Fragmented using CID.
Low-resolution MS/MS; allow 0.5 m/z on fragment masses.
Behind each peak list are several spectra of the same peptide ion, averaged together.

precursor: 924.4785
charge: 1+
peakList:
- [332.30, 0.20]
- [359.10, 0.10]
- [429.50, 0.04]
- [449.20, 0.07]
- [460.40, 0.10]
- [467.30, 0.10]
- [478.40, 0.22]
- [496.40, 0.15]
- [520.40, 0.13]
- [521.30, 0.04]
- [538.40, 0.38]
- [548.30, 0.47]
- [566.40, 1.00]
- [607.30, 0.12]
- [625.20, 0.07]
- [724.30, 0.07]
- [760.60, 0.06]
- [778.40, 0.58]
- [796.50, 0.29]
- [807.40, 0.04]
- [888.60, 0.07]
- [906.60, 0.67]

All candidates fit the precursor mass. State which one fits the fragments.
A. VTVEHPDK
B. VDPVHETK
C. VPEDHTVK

A.

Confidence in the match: 0.99
Assignments: 359.10 y3 | 496.40 y4 | 724.30 y6 | 566.40 b5 | 778.40 b7 | 478.40 y4-18 | 607.30 y5-18 | 548.30 b5-18 | 538.40 a5 | 906.60 p-18